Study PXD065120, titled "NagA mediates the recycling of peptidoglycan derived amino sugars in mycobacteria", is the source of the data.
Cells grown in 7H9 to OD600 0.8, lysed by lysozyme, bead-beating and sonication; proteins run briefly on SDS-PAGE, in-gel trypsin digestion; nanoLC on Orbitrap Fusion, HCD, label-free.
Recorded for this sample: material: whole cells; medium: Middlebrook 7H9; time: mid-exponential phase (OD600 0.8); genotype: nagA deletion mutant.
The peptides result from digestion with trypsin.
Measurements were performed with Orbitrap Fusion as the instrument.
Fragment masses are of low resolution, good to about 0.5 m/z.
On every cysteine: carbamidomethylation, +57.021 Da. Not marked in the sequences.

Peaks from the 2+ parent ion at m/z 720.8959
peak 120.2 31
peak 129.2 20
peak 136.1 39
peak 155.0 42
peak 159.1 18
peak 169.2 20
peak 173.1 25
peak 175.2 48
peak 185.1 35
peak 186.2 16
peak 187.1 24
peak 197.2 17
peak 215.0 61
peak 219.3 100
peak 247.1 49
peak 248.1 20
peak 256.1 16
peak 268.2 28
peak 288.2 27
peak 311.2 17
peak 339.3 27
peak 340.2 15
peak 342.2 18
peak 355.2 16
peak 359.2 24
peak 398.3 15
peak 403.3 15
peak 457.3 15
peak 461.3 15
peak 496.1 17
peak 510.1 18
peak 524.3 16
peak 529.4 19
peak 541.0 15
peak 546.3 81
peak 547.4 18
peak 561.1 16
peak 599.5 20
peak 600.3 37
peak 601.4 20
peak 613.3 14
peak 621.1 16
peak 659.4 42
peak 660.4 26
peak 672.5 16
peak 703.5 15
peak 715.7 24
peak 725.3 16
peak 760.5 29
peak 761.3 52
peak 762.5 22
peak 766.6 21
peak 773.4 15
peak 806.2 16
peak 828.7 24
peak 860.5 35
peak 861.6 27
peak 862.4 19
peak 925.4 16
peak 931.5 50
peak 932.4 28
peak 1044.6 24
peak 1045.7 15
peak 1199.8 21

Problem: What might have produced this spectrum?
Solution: ELPGLAVATDWLR
Posterior probability: 98%

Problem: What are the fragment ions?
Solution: 159.1 (imm. W), 175.2 (y1), 215.0 (a2), 288.2 (y2), 340.2 (b3), 457.3 (y3-NH3 or y8-H2O²⁺), 761.3 (y6), 762.5 (y6 isotope), 860.5 (y7), 931.5 (y8), 932.4 (y8 isotope), 1044.6 (y9), 1045.7 (y9 isotope)

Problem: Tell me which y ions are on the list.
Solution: y1, y2, y6, y7, y8 and y9.

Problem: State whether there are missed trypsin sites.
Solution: Zero missed sites.

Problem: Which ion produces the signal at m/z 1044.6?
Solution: The ion observed at m/z 1044.6 is y9. It represents the last 9 residues (LAVATDWLR), charge 1+.